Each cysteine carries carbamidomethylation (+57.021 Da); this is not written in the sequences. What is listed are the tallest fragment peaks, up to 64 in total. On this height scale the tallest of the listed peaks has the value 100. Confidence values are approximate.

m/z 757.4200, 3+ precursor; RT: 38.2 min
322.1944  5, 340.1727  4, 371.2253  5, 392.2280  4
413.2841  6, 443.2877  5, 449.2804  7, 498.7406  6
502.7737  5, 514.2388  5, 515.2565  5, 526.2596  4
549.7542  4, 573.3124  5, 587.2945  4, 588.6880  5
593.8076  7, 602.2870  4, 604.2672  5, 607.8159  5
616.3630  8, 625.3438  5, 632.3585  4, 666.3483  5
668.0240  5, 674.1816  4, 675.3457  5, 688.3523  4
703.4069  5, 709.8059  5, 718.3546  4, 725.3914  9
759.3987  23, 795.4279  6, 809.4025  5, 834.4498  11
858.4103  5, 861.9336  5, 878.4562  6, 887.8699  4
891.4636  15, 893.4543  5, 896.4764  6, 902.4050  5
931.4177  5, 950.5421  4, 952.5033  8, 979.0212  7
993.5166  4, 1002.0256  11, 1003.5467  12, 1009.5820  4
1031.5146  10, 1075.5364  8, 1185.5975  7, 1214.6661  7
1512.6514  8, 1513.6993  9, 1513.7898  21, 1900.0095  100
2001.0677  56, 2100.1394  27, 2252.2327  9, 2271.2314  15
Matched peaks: 1900.0095 y17, 2001.0677 y18, 2100.1394 y19, 891.4636 y8, 834.4498 y7, 703.4069 y6, 371.2253 b4, 625.3438 b12-NH3++, 502.7737 y9++, 632.3585 y5
Hits:
1) GLVTPVLRDVDTLGMADIEKK (prob. 90%)
Modified residues: none
Chemical formula: C99H172N26O32S
Error: +1.3 ppm
Matched intensity: 40%
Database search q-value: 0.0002
Organism: Escherichia coli
Order taken from the database: G1-L2, P5-T12, D17-K21

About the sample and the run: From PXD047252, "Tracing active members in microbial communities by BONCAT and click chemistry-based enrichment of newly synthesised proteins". Organisms in this study: Saccharomyces cerevisiae and Escherichia coli str. K-12 substr. W3110. The sample: extract: newly synthesised protein eluate (amino acid-blocked streptavidin beads). Digestion was done with trypsin. The instrument was Bruker Daltonics timsTOF series.